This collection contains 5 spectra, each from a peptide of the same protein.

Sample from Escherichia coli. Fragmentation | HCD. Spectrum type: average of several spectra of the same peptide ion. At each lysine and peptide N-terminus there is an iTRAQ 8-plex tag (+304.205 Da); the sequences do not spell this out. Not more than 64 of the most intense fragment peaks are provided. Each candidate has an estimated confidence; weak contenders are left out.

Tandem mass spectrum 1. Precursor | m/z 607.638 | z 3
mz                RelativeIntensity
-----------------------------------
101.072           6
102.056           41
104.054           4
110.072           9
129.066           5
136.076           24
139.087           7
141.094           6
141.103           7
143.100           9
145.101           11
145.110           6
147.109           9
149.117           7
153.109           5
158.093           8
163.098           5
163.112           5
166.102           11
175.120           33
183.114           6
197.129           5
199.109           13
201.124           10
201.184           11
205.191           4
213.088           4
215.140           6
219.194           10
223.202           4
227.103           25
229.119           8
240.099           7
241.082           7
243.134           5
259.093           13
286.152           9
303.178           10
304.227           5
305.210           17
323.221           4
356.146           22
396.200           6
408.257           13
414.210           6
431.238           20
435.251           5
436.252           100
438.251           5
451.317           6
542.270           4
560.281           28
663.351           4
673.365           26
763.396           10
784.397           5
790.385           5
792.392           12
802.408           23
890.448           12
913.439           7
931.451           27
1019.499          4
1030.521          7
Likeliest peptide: MPEEVEELEQQR 0.99
Explained peaks:
175.120 → y1
303.178 → y2
431.238 → y3
560.281 → y4
673.365 → y5
802.408 → y6
931.451 → y7
1030.521 → y8
436.252 → b1
1019.499 → b6
158.093 → y1-NH3
286.152 → y2-NH3
414.210 → y3-NH3
542.270 → y4-H2O
784.397 → y6-H2O
913.439 → y7-H2O
408.257 → a1
199.109 → internal PE-CO
201.124 → internal EV-CO
215.140 → internal EL-CO
227.103 → internal PE
229.119 → internal EV
241.082 → internal EE-H2O
243.134 → internal EL
259.093 → internal EE
356.146 → internal PEE
101.072 → Imm-Q
102.056 → Imm-E
104.054 → Imm-M
305.210 → intact tag

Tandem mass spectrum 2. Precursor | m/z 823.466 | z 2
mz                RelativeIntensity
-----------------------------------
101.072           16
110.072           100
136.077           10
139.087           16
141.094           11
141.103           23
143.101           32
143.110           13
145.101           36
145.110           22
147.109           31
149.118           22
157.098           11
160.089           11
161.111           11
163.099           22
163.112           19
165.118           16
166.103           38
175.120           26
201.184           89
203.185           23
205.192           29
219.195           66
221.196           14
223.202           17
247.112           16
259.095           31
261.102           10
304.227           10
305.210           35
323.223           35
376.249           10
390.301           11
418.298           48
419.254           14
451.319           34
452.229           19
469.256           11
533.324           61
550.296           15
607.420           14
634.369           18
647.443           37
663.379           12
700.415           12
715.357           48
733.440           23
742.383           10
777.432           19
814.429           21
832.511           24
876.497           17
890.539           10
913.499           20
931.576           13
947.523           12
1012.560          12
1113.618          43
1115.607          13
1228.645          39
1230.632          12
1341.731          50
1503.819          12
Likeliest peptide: LDTVVVPTNRPM 0.99
Explained peaks:
247.112 → y2
715.357 → y6
814.429 → y7
913.499 → y8
1012.560 → y9
1113.618 → y10
1228.645 → y11
418.298 → b1
533.324 → b2
634.369 → b3
733.440 → b4
832.511 → b5
931.576 → b6
700.415 → b10^2+
390.301 → a1
469.256 → internal PTNR
305.210 → intact tag

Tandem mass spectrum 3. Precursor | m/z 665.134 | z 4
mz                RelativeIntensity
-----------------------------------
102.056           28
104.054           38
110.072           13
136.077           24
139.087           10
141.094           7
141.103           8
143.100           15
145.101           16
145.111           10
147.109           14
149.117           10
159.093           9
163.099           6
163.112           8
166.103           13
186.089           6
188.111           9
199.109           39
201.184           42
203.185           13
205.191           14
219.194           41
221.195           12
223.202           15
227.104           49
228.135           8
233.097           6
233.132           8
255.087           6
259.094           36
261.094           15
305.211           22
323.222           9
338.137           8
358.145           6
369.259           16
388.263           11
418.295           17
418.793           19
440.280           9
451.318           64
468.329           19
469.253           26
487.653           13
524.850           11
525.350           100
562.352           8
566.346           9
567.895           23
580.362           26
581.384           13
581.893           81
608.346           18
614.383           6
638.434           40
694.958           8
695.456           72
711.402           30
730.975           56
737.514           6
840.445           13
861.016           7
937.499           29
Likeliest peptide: KVVNIINAMEPEMEK 0.99
Explained peaks:
451.318 → y1
580.362 → y2
711.402 → y3
840.445 → y4
937.499 → y5
469.253 → y5^2+
737.514 → b1
369.259 → b1^2+
418.793 → b2^2+
468.329 → b3^2+
525.350 → b4^2+
581.893 → b5^2+
638.434 → b6^2+
695.456 → b7^2+
730.975 → b8^2+
861.016 → b10^2+
562.352 → y2-H2O
186.089 → internal NA
199.109 → internal EP-CO
227.104 → internal EP
228.135 → internal NI
233.097 → internal ME-CO
261.094 → internal ME
358.145 → internal MEP
102.056 → Imm-E
104.054 → Imm-M
305.211 → intact tag

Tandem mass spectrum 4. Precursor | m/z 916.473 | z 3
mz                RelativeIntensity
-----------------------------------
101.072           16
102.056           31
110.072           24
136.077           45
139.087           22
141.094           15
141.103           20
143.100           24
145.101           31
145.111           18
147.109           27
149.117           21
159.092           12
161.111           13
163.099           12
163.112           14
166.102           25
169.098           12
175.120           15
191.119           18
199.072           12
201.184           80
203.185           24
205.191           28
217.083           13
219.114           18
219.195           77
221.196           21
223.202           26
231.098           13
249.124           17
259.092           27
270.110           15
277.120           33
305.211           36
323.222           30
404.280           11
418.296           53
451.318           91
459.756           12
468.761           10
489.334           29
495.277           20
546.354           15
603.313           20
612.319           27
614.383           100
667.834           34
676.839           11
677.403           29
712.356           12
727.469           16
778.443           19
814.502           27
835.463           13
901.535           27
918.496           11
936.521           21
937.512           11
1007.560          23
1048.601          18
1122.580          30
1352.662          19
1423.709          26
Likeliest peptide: LAGMTGTADTEAFEFSSIYK 0.99
Explained peaks:
451.318 → y1
614.383 → y2
727.469 → y3
814.502 → y4
901.535 → y5
1048.601 → y6
418.296 → b1
489.334 → b2
546.354 → b3
677.403 → b4
778.443 → b5
835.463 → b6
936.521 → b7
1007.560 → b8
1122.580 → b9
1352.662 → b11
1423.709 → b12
918.496 → b7-H2O
102.056 → Imm-E
136.077 → Imm-Y
305.211 → intact tag
937.512 → b7 iso1

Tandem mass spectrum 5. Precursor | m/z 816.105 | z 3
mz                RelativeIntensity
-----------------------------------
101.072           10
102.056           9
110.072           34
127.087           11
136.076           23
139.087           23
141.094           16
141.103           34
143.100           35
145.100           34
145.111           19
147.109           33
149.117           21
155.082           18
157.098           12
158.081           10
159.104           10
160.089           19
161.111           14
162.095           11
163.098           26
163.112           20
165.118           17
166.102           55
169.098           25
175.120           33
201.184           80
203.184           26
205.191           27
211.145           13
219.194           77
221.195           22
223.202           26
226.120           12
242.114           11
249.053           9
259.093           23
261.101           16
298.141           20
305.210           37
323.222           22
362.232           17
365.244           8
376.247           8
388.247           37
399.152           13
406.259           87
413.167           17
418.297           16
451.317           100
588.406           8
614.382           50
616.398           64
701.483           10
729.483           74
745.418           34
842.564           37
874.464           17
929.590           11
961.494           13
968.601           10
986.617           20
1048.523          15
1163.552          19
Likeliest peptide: TPLIISGPAEDSSEMYK 0.99
Explained peaks:
451.317 → y1
614.382 → y2
745.418 → y3
874.464 → y4
961.494 → y5
1048.523 → y6
1163.552 → y7
406.259 → b1
616.398 → b3
729.483 → b4
842.564 → b5
929.590 → b6
986.617 → b7
968.601 → b7-H2O
588.406 → a3
701.483 → a4
226.120 → internal GPA
242.114 → internal SGP
298.141 → internal PAE
413.167 → internal PAED
102.056 → Imm-E
136.076 → Imm-Y
305.210 → intact tag

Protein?
Protein translocase subunit SecA (secA, P10408).

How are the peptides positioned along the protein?
KVVNIINAMEPEMEK (23-37), TPLIISGPAEDSSEMYK (221-237), LAGMTGTADTEAFEFSSIYK (387-406), LDTVVVPTNRPM (407-418), MPEEVEELEQQR (833-844).

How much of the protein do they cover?
That is 76 of 901 residues, so 8%.